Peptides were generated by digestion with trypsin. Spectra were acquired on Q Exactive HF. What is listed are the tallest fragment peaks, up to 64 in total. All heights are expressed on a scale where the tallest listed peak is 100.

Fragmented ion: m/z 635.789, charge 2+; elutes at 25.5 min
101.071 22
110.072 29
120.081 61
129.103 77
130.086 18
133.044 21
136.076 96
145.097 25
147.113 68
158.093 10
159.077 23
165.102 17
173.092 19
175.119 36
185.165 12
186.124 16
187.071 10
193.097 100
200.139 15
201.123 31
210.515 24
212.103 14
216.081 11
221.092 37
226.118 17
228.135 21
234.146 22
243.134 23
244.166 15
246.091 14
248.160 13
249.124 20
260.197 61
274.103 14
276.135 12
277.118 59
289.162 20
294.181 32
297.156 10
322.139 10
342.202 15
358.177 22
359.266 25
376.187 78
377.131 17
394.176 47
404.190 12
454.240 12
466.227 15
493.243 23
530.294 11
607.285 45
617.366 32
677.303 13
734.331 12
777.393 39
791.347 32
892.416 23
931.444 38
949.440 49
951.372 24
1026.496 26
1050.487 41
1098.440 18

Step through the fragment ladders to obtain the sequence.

The neutral mass calculated from the precursor m/z 635.789 and charge 2+ is 1269.563 Da.

y series, C-terminal end first, starting from the mass of water plus a proton (19.018):
y1 147.113: +128.095 = K
y2 234.146: +87.033 = S
y3 394.176: +160.030 = C(+57.02)
y4 493.243: +99.067 = V
y5 607.285: +114.042 = N
y7 777.393: +170.108 = a gap that fits A + V, or G + L/I (order open)
y8 892.416: +115.023 = D
y9 949.440: +57.024 = G
y10 1050.487: +101.047 = T
Step from the final y ion to the whole peptide (MH+): 220.08 = a gap that fits G + Y (order open)

Start at 1.007 (a proton) and follow the b series from the N-terminus:
b2 221.092: +220.085 = a gap that fits G + Y (order open)
b3 322.139: +101.047 = T

That gives <220.085>TGD<170.108>NVC[Carbamidomethyl]SK; these steps do not settle the rest.

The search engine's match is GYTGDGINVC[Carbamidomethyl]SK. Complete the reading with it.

GY accounts for the 220.085 gap (calc. 220.085).
GI accounts for the 170.108 gap (calc. 170.106).
Calculated mass 1269.566 Da; observed 1269.563 Da.

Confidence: 99%
Peak annotations: 147.113 y1+; 234.146 y2+; 394.176 y3+; 493.243 y4+; 607.285 y5+; 777.393 y7+; 892.416 y8+; 949.440 y9+; 1050.487 y10+; 221.092 b2+; 322.139 b3+; 129.103 y1-H2O+; 130.086 y1-NH3+; 193.097 a2+; 274.103 TGD internal; 133.044 imm C(cam); 136.076 imm Y